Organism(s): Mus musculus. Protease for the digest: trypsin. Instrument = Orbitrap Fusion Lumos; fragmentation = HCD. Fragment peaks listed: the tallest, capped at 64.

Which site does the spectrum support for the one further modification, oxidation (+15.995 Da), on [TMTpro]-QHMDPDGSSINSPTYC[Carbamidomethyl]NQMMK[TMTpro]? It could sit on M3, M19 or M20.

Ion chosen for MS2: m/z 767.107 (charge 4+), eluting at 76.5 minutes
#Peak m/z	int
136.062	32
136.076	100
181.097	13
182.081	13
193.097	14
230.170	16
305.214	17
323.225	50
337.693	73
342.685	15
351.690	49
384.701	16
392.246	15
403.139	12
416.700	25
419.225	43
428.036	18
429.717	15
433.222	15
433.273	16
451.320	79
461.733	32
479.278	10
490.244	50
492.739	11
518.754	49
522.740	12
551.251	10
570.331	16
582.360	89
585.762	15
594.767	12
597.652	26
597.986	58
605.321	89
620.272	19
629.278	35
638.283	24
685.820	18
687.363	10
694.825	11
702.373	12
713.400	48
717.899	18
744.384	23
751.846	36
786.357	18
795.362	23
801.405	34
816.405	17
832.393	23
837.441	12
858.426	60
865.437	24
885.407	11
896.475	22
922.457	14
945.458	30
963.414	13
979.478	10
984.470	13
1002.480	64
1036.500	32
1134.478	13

b4++ at 416.700, y3 at 713.400 and b11++ at 751.846 can be explained by M3 but not by M19. y2 at 582.360, y3 at 713.400 and b11++ at 751.846 can be matched with the modification on M3, but not with it on M20. Result: site M3, [TMTpro]-QHM[Oxidation]DPDGSSINSPTYC[Carbamidomethyl]NQMMK[TMTpro].

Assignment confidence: 0.99
Assigned peaks: y1 (451.320), y2 (582.360), y3 (713.400), b1 (433.273), b2 (570.331), b4 (832.393), b4++ (416.700), b6++ (522.740), b7++ (551.251), b8++ (594.767), b9++ (638.283), b10++ (694.825), b11++ (751.846), b12++ (795.362), b8-H2O++ (585.762), b9-H2O++ (629.278), b10-H2O++ (685.820), b12-H2O++ (786.357), b14-H2O++ (885.407), internal-C[Carbamidomethyl]NQ (403.139), imm Y (136.076), whole tag (305.214)